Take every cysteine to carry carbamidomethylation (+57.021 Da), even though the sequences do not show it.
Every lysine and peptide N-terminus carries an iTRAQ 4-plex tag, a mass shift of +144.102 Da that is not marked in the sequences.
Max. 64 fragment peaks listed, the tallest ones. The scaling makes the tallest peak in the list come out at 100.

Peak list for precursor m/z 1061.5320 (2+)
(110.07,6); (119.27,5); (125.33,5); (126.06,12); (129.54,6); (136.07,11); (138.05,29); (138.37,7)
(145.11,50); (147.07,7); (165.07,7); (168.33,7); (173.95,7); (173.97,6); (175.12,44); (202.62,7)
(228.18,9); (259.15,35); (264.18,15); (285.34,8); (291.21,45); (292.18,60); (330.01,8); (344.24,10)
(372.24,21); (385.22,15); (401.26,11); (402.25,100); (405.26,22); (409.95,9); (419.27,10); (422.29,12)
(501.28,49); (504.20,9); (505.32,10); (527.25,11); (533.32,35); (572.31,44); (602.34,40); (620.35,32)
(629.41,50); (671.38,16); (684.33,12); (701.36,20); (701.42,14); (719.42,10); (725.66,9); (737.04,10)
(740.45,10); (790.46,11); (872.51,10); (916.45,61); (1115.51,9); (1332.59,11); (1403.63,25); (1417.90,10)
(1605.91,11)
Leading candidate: FLQSVAATEDSQPSDNLR
Estimated confidence: almost certain
Modifications: only the fixed ones | Elemental formula: C87[13C]3H144N25[15N]O33 | Calculated mass: 2121.0460 Da | Mass error: +1.6 ppm | Share of listed intensity explained: 52% | Source protein: Maestro heat-like repeat family member 4 (Mroh4, A0A5F8MPT5) | Observed mass: 2121.049 Da
Fragment annotation:
402.25: y3
916.45: y8
292.18: b1
145.11: cleaved tag
175.12: y1
602.34: b4-H2O
533.32: b3
620.35: b4
1403.63: y13
405.26: b2
701.36: y6
264.18: a1
385.22: y3-NH3
701.42: b5-H2O
684.33: y6-NH3
790.46: b6
527.25: internal PSDNL
719.42: b5
505.32: a3

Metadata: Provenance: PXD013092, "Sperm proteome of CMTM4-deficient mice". The sample analysed here came from Mus musculus. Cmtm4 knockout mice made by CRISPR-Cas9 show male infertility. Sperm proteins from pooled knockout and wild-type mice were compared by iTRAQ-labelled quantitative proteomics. Conditions of this sample: material: sperm; itraq mix: Cmtm4 knockout and wild type. Cleavage enzyme: trypsin. The peptides were measured on Q Exactive.